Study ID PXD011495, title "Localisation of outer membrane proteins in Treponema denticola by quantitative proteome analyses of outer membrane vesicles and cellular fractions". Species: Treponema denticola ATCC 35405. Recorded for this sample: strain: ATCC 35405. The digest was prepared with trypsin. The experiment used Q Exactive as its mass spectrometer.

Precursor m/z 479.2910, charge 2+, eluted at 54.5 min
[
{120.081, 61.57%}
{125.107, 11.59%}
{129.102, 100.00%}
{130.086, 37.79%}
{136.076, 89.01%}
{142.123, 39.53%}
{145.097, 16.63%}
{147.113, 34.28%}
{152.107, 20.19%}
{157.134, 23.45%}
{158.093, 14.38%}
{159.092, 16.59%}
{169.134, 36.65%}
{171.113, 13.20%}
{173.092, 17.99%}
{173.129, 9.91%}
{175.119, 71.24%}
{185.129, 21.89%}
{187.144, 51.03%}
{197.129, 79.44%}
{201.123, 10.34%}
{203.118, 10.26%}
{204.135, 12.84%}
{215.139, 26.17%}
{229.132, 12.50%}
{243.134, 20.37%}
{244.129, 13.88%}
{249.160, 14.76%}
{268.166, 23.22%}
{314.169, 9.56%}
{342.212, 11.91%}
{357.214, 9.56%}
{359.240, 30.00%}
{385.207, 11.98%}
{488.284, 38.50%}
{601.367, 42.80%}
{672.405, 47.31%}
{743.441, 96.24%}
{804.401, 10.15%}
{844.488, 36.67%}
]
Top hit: LTAALELAR
Confidence: 99%
Not ruled out: none in contention
Theoretical neutral mass: 956.5655 Da
Explained intensity: 58%
Backbone bonds with an ion: 7 of 8
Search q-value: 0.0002
Taxon: Treponema denticola
Observed mass: 956.567 Da
Identified fragments:
* 145.097 = internal TA-CO
* 157.134 = internal AL-CO
* 158.093 = y1-NH3
* 173.092 = internal TA
* 175.119 = y1
* 185.129 = internal AL
* 187.144 = a2
* 197.129 = b2-H2O
* 215.139 = b2
* 229.132 = y2-NH3
* 243.134 = internal LE
* 244.129 = internal TAA
* 268.166 = b3-H2O
* 314.169 = internal ALE
* 342.212 = y3-NH3
* 357.214 = b4
* 359.240 = y3
* 385.207 = internal AALE
* 488.284 = y4
* 601.367 = y5
* 672.405 = y6
* 743.441 = y7
* 844.488 = y8